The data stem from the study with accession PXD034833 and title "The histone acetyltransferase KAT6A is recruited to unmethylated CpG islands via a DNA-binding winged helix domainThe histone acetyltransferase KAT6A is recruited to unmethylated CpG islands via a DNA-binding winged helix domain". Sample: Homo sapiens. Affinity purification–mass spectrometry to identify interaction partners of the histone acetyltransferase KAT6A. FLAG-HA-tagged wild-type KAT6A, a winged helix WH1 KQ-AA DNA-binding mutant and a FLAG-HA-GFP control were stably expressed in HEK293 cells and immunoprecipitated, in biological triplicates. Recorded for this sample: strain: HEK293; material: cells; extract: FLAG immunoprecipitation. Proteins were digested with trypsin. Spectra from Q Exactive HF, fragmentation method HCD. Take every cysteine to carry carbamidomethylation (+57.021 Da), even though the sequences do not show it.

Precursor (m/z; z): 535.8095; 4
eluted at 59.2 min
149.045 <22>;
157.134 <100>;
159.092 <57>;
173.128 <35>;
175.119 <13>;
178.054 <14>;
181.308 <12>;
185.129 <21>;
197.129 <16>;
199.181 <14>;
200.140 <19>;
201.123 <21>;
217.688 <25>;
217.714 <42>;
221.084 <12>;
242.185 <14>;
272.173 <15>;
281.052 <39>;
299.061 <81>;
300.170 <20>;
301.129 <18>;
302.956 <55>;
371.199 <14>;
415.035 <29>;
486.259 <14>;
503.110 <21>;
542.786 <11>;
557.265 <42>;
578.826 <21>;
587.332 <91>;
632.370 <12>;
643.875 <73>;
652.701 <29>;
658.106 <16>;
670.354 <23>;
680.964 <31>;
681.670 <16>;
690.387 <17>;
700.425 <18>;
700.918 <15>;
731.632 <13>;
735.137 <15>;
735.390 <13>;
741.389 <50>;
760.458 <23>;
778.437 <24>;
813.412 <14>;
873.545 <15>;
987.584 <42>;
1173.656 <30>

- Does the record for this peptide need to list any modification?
  None to report.

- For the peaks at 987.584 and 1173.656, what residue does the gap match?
  It works out to 186.072, which fits tryptophan (W) (residue mass 186.079).

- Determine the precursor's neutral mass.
  Computed: 2139.209 Da. Method: (m/z − 1.00728) × 4.

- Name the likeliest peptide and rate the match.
  ALKAQNDLIWNIKDELKK - firm

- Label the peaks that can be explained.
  [(157.134, "a2"), (587.332, "y9++"), (643.875, "y10++"), (159.092, "Imm-W"), (741.389, "b7"), (987.584, "y8"), (1173.656, "y9"), (652.701, "y16+++"), (760.458, "y6"), (185.129, "b2"), (578.826, "y9-NH3++"), (300.170, "int(IW)"), (200.140, "int(KA)"), (301.129, "int(WN)"), (700.425, "y11++"), (690.387, "y17+++"), (873.545, "y7"), (272.173, "int(IW-CO)"), (242.185, "int(LK)"), (486.259, "int(IKDE)"), (371.199, "b7++"), (632.370, "y5")]

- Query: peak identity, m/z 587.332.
  The peak at m/z 587.332 is the ion y9++, which here means the last 9 residues (WNIKDELKK), charge 2+.

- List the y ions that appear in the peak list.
  y5, y6, y7, y8, y9, y10, y11, y16 and y17.

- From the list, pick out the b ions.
  b2 and b7.